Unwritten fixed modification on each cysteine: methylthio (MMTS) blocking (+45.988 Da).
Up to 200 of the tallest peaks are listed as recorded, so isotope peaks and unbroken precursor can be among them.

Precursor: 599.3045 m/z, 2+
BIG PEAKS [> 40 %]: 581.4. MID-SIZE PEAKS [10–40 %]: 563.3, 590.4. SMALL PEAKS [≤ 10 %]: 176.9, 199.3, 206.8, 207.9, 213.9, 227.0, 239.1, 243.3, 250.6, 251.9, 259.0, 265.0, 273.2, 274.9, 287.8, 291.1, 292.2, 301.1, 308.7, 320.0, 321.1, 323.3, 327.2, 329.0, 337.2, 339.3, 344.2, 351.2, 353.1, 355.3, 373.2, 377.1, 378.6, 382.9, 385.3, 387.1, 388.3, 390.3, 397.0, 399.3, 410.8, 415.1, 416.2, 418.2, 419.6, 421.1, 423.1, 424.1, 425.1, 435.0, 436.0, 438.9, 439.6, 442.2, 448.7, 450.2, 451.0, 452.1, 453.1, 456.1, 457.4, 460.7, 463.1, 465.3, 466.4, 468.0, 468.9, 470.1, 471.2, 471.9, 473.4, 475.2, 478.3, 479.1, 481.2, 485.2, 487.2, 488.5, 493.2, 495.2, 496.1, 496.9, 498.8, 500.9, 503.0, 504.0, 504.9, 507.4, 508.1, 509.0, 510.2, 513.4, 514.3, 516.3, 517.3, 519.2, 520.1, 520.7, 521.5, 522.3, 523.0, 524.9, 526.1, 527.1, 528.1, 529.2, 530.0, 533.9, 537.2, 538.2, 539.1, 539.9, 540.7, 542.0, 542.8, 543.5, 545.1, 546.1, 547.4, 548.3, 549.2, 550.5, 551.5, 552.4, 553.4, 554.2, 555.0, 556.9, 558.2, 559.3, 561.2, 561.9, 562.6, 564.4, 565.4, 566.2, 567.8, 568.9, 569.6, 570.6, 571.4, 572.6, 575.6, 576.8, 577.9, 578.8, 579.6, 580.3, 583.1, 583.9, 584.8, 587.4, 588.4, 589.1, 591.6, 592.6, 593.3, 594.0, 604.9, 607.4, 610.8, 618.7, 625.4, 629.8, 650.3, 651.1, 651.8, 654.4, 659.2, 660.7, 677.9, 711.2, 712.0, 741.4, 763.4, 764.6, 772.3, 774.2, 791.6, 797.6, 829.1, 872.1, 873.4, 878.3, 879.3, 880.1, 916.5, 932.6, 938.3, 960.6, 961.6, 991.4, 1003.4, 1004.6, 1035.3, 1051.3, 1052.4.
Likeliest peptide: GCLDIYNLIK (prob. 99%)
Modifications: only the fixed ones; Chemical formula: C53H88N12O15S2; Error: +0.9 ppm; Bonds covered: 5 of 9; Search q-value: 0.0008; From protein: DUF19 domain-containing protein (nspg-9, O17954); Position in protein: 95-104; Organism: Caenorhabditis elegans; Residues whose order the peaks leave open: G1-C2, Y6-I9
Peak assignments:
ion	m/z
precursor-H2O++	590.4
b4	435.0
y5	650.3
y7	878.3
y6	763.4
b2	206.8
b9	1051.3
y7 13C	879.3
b4 13C	436.0
b9 13C	1052.4

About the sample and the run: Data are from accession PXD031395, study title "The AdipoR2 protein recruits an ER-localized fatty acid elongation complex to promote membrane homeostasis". The study covers Caenorhabditis elegans and Homo sapiens. Proteolysis: trypsin. Fragmented using CID. Fragment tolerance: 0.5 m/z.